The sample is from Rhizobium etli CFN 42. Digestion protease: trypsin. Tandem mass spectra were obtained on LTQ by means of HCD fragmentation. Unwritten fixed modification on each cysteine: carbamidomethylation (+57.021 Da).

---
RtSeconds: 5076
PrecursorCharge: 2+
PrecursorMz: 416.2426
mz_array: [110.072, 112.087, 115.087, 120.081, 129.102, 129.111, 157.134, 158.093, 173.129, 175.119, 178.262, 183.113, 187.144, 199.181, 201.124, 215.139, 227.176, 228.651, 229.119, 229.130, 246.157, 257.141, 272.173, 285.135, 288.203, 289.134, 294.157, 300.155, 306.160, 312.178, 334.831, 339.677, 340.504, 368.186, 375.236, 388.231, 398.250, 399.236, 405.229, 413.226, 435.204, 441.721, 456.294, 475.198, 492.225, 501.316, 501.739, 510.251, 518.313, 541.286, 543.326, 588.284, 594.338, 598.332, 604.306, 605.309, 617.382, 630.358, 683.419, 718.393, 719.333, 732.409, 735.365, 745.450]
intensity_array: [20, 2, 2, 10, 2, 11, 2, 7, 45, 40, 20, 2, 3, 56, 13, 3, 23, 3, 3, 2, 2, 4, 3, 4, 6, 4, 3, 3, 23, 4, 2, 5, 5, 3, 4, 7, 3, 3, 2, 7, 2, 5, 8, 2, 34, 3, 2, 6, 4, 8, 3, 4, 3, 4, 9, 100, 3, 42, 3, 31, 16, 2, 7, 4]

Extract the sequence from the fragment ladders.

In neutral form, the 2+ precursor at m/z 416.2426 has a mass of 830.471 Da.

The y series goes from the C-terminus, and its starting value is water plus a proton (19.018):
y1 175.119: +156.101 = R
y2 306.160: +131.041 = M
y3 435.204: +129.044 = E
y4 492.225: +57.021 = G
y5 605.309: +113.084 = L/I
y6 718.393: +113.084 = L/I
From the last y ion to the whole peptide (MH+): 113.08 = L/I

Matched peptide: ILLGEMR. Calculated mass: 830.468 Da. Telling L from I takes more than these masses.

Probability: 0.99
Annotation:
m/z 112.087: immonium R-17
m/z 158.093: y1-17
m/z 175.119: y1
m/z 199.181: a2
m/z 227.176: b2
m/z 289.134: y2-17
m/z 294.157: y5-18^2+
m/z 300.155: internal LGE
m/z 306.160: y2
m/z 435.204: y3
m/z 475.198: y4-17
m/z 492.225: y4
m/z 588.284: y5-17
m/z 605.309: y5
m/z 718.393: y6